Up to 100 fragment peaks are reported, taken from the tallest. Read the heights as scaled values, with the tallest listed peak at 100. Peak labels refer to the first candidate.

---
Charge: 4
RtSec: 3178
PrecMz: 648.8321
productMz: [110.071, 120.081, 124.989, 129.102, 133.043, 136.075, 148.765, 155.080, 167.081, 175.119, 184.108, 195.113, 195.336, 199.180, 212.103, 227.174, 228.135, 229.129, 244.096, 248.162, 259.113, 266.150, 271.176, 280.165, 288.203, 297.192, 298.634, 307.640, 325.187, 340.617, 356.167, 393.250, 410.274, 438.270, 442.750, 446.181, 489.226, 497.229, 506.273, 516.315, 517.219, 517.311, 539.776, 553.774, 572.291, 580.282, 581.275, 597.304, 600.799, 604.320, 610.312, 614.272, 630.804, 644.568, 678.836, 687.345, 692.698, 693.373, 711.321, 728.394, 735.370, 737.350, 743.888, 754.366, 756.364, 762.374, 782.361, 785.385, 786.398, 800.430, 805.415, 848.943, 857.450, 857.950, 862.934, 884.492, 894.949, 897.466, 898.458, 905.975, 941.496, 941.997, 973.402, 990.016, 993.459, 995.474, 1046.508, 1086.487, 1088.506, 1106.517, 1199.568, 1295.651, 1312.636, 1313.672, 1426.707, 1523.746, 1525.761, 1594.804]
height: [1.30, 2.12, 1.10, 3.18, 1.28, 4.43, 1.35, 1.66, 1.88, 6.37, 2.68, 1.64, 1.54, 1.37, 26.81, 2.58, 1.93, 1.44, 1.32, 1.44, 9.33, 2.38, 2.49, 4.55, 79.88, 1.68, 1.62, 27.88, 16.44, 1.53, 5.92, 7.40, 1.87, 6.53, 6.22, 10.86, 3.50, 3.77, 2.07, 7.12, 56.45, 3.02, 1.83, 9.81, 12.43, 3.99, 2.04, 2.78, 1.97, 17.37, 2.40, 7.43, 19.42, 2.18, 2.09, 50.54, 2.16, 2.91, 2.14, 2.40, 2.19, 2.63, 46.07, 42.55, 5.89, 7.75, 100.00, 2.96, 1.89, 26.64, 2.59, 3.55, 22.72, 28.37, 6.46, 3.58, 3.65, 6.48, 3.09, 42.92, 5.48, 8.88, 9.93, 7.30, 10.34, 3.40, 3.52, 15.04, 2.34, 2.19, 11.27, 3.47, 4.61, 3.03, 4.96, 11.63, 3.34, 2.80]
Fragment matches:
133.043,immonium C(cam)
175.119,y1
184.108,internal PN-CO
195.113,internal PP
199.180,internal LL-CO
212.103,internal PN
227.174,internal LL
228.135,internal NL
259.113,b4++
266.150,internal APP
271.176,y2-NH3
288.203,y2
298.634,b5-H2O++
307.640,b5++
325.187,internal PNL
356.167,b6++
438.270,internal PNLL
442.750,y7++
446.181,b3
489.226,a4
497.229,b9++
516.315,y4
517.219,b4
553.774,b10++
580.282,y9++
604.320,y15+++
610.312,b11++
614.272,b5
630.804,y10++
644.568,prec-NH3++++
678.836,y11-NH3++
687.345,y11++
692.698,y18+++
711.321,b6
728.394,y6
735.370,y12-NH3++
743.888,y12++
754.366,a7
782.361,b7
800.430,y13++
848.943,y14-NH3++
857.450,y14++
857.950,y14++ iso1
884.492,y7
897.466,y15-NH3++
905.975,y15++
941.496,y16++
941.997,y16++ iso1
990.016,y17++
993.459,b9
Proposed sequence: RC[Carbamidomethyl]EAPPAPNLLLTC[Carbamidomethyl]DRPDLDLR - near certain, 99%
Modified residues: carbamidomethylation on C2 and carbamidomethylation on C14
Molecular formula: C109H182N34O35S2
Monoisotopic mass: 2591.2948 Da
Mass error: +1.7 ppm
Cleavages seen: 16 of 21
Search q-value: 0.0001
Species: Homo sapiens
Neutral mass: 2591.299 Da
Order taken from the database: R1-E3, C14-D15, P17-D18, L19-D20

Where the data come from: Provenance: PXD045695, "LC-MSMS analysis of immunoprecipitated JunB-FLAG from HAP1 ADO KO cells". Organism of origin: Homo sapiens. Recorded for this sample: strain: HAP1; material: cells; genotype: ADO knockout, transfected with JUNB-FLAG plasmid; health: chronic myelogenous leukemia derived cell line; treatment: non-targeting control siRNA; dose: 25 nM siRNA; medium: IMDM; extract: JUNB-FLAG immunoprecipitation (Flag-Trap), Arg-C digest. The instrument in this experiment was Orbitrap Eclipse; ions were fragmented by HCD.